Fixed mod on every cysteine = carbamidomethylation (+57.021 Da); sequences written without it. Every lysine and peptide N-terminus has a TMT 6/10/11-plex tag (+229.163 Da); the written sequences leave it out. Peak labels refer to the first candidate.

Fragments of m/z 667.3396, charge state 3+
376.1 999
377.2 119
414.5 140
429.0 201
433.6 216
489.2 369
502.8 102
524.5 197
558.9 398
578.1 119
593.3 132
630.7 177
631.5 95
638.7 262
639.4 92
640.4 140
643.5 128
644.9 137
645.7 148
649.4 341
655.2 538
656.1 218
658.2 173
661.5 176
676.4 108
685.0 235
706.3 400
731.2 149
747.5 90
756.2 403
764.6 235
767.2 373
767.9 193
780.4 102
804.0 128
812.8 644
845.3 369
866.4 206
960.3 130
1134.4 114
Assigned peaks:
  376.1 y1 +K
  489.2 y2 +L
  649.4 y3 +C
  706.3 y4 +G
  866.4 y5 +C
  433.6 y5++
  578.1 y8++ +DSS
  845.3 b6
  960.3 b7 +D
  524.5 b8++ +S
  1134.4 b9 +S
  676.4 b11++ +CG
  756.2 b12++ +C
  812.8 b13++ +L
  558.9 b9-H2O++
  638.7 b10-H2O++
  661.5 parent-H2O+++
  377.2 y1 iso1
Hits:
#1 MGNITVDSSCGCLK	99%
Elemental formula: C76[13C]8H144N20[15N]2O27S3; Calculated monoisotopic mass: 1998.9942 Da; Error: +1.4 ppm; Intensity explained: 59%; Cleavages seen: 8 of 13; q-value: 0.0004; Organism: Mus musculus; Order not fixed by the main ion series: M1-V6

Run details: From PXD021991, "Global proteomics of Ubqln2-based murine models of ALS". Species in the dataset: Homo sapiens and Mus musculus. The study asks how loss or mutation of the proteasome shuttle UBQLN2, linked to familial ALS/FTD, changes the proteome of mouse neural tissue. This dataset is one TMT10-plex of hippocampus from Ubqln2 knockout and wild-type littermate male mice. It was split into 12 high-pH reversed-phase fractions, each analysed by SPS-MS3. Conditions of this sample: material: hippocampus; tmt channels: Ubqln2 knockout and wild type littermates mixed; method: TMT10-plex SPS-MS3, Orbitrap Fusion; fraction: 10. Peptides were produced with trypsin as the protease. MS2 fragmentation method: CID. Low-resolution MS/MS; allow 0.5 m/z on fragment masses.